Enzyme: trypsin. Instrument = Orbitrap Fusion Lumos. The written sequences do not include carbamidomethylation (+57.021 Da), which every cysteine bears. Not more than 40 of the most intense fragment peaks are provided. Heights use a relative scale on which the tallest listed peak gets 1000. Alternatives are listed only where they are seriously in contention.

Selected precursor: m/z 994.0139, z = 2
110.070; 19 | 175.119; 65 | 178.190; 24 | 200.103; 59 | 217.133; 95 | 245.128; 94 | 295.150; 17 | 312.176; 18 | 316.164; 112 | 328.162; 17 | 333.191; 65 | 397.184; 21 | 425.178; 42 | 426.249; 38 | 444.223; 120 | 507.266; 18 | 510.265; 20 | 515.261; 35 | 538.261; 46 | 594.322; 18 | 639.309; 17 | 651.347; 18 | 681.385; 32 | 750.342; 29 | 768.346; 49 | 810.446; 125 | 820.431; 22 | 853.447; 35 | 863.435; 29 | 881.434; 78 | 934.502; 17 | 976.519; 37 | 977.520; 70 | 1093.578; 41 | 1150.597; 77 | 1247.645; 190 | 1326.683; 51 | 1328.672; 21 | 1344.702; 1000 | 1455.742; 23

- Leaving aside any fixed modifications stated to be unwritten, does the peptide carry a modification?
  No, none.

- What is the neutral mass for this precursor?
  The m/z less the proton mass (1.00728), all multiplied by 2, is 1986.013 Da.

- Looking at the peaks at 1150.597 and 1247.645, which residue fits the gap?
  They sit 97.048 apart, and that matches proline (P) (residue mass 97.053).

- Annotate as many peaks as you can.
    175.12 y1 +R
  426.25 y4 +PGP
  810.45 y8
  1093.58 y10 +PW
  1150.60 y11 +G
  1247.65 y12 +P
  1344.70 y13 +P
  200.10 b2 +AQ
  444.22 b4 +PF
  515.26 b5 +A
  1326.68 y13-H2O
  1455.74 y14-NH3
  217.13 internal PF-CO
  245.13 internal PF
  316.16 internal PFA

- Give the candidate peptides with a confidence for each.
  1. AQPFAQPPGPWPLSSPGPR (confidence 0.99)